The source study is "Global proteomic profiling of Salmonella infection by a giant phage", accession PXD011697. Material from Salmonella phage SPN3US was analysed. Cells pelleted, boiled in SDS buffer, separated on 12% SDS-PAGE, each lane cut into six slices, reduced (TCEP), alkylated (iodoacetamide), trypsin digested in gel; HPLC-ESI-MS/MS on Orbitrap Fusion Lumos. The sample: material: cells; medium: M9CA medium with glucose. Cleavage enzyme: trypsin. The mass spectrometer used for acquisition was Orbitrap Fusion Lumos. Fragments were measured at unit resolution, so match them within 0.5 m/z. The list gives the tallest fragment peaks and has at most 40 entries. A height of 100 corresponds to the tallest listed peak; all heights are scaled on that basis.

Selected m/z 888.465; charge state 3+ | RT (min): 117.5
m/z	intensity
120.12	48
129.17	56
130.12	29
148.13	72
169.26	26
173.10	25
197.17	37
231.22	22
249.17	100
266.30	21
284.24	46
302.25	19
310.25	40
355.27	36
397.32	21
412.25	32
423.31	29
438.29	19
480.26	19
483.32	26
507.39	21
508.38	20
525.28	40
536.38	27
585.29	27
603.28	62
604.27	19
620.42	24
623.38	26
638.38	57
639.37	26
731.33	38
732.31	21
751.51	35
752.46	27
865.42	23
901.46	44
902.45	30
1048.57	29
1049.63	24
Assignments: 249.17 = y2+; 148.13 = y1+; 603.28 = y6+; 638.38 = b7+; 129.17 = b2+; 120.12 = imm. F; 901.46 = y9+; 525.28 = b6+; 731.33 = y7+; 751.51 = b8+; 412.25 = b5+; 902.45 = y9+ 13C; 1048.57 = y10+; 585.29 = y6-H2O+; 639.37 = b7+ 13C; 1049.63 = y10+ 13C; 620.42 = b7-H2O+; 732.31 = y7+ 13C; 507.39 = b6-H2O+; 604.27 = y6+ 13C
Assignment: GASPVLLISDTGFDELFGLKPSVATE
Conf.: probable, 90%
Other possibilities: none close
Theoretical neutral mass: 2662.3742 Da
Bond coverage: 11 of 25
Measured neutral mass: 2662.373 Da